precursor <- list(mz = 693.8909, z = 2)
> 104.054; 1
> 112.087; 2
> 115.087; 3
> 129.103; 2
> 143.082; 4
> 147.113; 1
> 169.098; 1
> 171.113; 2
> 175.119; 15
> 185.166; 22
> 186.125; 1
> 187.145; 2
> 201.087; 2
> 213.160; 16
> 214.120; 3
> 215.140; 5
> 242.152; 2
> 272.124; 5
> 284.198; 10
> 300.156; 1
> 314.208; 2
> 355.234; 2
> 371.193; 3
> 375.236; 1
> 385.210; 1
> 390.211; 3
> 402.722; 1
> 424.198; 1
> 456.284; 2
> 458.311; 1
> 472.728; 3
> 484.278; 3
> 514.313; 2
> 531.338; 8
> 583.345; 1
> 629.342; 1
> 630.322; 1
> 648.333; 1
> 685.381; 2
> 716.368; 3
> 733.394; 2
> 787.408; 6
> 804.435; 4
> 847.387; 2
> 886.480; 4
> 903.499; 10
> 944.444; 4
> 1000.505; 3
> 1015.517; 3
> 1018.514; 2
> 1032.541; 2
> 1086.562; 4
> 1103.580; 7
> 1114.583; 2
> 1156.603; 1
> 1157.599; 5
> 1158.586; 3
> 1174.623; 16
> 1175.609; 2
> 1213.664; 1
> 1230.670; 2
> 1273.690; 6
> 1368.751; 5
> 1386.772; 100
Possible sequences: {"LVAAEVASDVTRR": "confident, 99%"}
Chemical formula: C58H103N19O20 | Precursor mass error: +3.3 ppm | Bonds covered: 9 of 12 | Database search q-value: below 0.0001 | Source protein: Cyclohex-1-ene-1-carbonyl-CoA dehydrogenase (HMPREF9195_00088, A0AA87THK4) | Order not fixed by the main ion series: S8-D9, V10-R12
Peak annotations: y1 (175.119), y4 (531.338), y6 (733.394), y7 (804.435), y7(2+) (402.722), y8 (903.499), y9 (1032.541), y10 (1103.580), y11 (1174.623), y12 (1273.690), b2 (213.160), b3 (284.198), b4 (355.234), b5 (484.278), b6 (583.345), y4-NH3 (514.313), y5-NH3 (629.342), y6-NH3 (716.368), y7-NH3 (787.408), y8-NH3 (886.480), y9-NH3 (1015.517), y10-NH3 (1086.562), y11-H2O (1156.603), y11-NH3 (1157.599), a2 (185.166), a5 (456.284), prec-NH3(2+) (685.381), prec (1386.772), internal AA-CO (115.087), internal AA (143.082), internal VA (171.113), internal AE (201.087), internal VAA (242.152), internal AAE (272.124), internal AEV (300.156), internal VAAE (371.193), Imm-R-NH3 (112.087)

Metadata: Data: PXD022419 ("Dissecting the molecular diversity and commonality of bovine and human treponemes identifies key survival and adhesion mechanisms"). The sample: material: cell pellet. Digestion was done with trypsin. Measurements were performed with Q Exactive as the instrument.